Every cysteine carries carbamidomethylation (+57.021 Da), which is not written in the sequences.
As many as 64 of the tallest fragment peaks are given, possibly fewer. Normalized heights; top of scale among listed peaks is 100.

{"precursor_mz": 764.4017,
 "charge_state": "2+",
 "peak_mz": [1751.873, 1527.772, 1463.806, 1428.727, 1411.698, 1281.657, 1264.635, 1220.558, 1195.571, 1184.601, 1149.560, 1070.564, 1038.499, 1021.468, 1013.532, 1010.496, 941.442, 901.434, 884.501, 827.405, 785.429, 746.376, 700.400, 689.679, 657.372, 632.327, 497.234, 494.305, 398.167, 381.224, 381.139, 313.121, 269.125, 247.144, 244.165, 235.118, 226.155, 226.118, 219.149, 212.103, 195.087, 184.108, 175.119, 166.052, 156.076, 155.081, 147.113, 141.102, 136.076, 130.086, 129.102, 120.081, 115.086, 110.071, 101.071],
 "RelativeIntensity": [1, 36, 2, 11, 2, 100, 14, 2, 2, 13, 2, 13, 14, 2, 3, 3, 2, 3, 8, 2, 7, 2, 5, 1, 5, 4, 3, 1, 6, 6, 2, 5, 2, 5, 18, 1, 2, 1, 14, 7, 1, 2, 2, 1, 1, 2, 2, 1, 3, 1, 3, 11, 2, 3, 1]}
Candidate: VFPNGEVQYLHPK
Conf.: 99%
Formula: C72H106N18O19
Intensity explained: 74%
Bonds covered: 12 of 12
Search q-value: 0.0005
Observed mass: 1526.789 Da
Assignments:
101.071 → Imm-Q
110.071 → Imm-H
120.081 → Imm-F
129.102 → y1-H2O
130.086 → y1-NH3
136.076 → Imm-Y
147.113 → y1
184.108 → int PN-CO
212.103 → int PN
219.149 → a2
226.155 → y2-H2O
235.118 → int HP
244.165 → y2
247.144 → b2
269.125 → int PNG
381.224 → y3
398.167 → int PNGE
494.305 → y4
497.234 → int PNGEV
632.327 → y11-H2O^2
657.372 → y5
785.429 → y6
884.501 → y7
1013.532 → y8
1070.564 → y9
1184.601 → y10
1264.635 → y11-NH3
1281.657 → y11
1411.698 → y12-NH3
1428.727 → y12

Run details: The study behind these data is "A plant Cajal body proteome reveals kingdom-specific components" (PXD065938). Material from Nicotiana benthamiana was analysed. Experimental condition: material: leaf nuclear fractions and isolated Cajal bodies; extract: fluorescence-activated sorted nuclei and particles, crosslink reversed; method: label-free, Orbitrap Exploris 480, top20 HCD; pooled peak list. Cleavage enzyme: trypsin. Charge deconvolution was applied to those fragments whose charge was readable.